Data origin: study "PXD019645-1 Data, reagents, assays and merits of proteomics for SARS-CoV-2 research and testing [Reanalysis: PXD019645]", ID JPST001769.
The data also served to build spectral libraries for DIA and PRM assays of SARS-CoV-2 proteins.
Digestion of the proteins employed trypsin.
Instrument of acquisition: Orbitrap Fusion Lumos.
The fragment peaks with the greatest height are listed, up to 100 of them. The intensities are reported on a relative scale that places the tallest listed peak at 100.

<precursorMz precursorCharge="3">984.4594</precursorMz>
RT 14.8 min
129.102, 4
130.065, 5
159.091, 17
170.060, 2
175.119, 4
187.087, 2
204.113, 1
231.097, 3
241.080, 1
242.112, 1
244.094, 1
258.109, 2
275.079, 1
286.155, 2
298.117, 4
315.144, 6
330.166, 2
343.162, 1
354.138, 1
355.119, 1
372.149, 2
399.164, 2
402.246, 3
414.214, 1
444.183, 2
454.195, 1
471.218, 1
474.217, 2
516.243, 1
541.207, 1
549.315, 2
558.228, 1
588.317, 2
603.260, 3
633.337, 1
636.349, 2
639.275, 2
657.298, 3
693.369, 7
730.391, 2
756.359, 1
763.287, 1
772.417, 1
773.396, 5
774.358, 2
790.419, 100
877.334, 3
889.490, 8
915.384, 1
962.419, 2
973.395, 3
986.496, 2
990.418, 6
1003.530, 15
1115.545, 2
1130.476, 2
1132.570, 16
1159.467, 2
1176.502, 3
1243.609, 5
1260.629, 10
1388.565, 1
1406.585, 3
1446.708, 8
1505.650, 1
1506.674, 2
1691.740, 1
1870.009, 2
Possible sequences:
  SEKEEC[Carbamidomethyl]NLWTEVWQENVPGSFGGIR 0.99
Formula: C129H191N35O43S; Precursor error: +0.3 ppm; Neutral mass: 2950.356 Da; Stretches of unproven order: S1-E4, G22-I24
Peak annotations:
mz,ion
159.091,imm W
175.119,y(1)
231.097,TE internal
242.112,PGS internal
244.094,EN internal
258.109,QE internal
275.079,C[Carbamidomethyl]N internal
286.155,VW internal
315.144,WQ internal
330.166,TEV internal
343.162,ENV internal
354.138,QEN-H2O internal
372.149,QEN internal
402.246,y(4)
414.214,NLW internal
444.183,WQE internal
471.218,QENV internal
474.217,b(4)
516.243,WTEV internal
549.315,y(5)
558.228,WQEN internal
603.260,b(5)
636.349,y(6)
639.275,b(10)++
693.369,y(7)
763.287,b(6)
772.417,y(8)-H2O
773.396,y(14)++
790.419,y(8)
877.334,b(7)
889.490,y(9)
962.419,a(8)
973.395,b(8)-NH3
986.496,y(10)-NH3
990.418,b(8)
1003.530,y(10)
1115.545,y(11)-NH3
1132.570,y(11)
1159.467,b(9)-NH3
1176.502,b(9)
1243.609,y(12)-NH3
1260.629,y(12)
1388.565,b(11)-H2O
1406.585,b(11)
1446.708,y(13)
1505.650,b(12)
1691.740,b(13)